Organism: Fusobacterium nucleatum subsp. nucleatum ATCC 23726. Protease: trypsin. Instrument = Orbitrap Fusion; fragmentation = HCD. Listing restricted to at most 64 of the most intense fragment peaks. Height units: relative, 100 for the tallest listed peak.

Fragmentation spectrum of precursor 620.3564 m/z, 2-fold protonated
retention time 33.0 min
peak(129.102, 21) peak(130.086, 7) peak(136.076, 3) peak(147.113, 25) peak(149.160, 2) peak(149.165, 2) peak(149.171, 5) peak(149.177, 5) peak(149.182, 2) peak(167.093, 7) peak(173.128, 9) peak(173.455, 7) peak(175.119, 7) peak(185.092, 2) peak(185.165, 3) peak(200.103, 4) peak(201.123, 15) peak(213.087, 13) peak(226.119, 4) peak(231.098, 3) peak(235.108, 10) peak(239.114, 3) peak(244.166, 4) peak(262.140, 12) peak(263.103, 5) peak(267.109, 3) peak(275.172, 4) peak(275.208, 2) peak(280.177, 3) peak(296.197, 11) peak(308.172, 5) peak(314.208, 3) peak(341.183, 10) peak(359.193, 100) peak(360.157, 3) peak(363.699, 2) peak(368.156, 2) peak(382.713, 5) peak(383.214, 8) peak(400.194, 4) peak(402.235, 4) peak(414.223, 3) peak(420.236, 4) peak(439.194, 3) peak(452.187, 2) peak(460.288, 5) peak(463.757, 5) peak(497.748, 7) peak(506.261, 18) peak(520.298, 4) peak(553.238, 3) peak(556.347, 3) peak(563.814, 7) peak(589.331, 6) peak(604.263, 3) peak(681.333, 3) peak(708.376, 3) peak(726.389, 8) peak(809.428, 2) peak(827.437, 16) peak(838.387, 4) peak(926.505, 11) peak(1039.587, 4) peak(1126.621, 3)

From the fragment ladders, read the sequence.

The neutral mass calculated from the precursor m/z 620.3564 and charge 2+ is 1238.698 Da.

Starting from water plus a proton (19.018), the y series reads from the C-terminus:
y1 147.113: +128.095 = K
y2 275.208: +128.095 = K
y4 460.288: +185.080 = a gap that may be A + N, or G + Q (this step gives no order)
y5 589.331: +129.043 = E
y6 726.389: +137.058 = H
y7 827.437: +101.048 = T
y8 926.505: +99.068 = V
y9 1039.587: +113.082 = L/I
y10 1126.621: +87.034 = S
End of the y ladder to MH+: 113.08 = L/I

Series: b; read from: N-terminus; start: a proton (1.007):
b2 201.123: +200.116 = a gap that may be L/I + S, or T + V (this step gives no order)
b3 314.208: +113.085 = L/I

These singly charged ions give only part of the sequence: LSLVTHE[gap 185.080]KK. I and L are not distinguished.

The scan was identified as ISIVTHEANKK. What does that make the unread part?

AN weighs 185.080, for the gap of 185.080.
Its calculated mass is 1238.698 Da, and the precursor gives 1238.698.

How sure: very strong, 99%
What each peak is:
y1	147.113
y1-H2O	129.102
y7	827.437
b2	201.123
y8	926.505
b3-H2O	296.197
a2	173.128
y6	726.389
y10(2+)	563.814
y1-NH3	130.086
y5	589.331
y8(2+)	463.757
y4	460.288
y9(2+)	520.298
y9	1039.587
b3	314.208
y10	1126.621
y7(2+)	414.223
THEA internal	439.194
y6-H2O	708.376
y2	275.208
y7-H2O	809.428
HEAN internal	452.187
y6(2+)	363.699
THE internal	368.156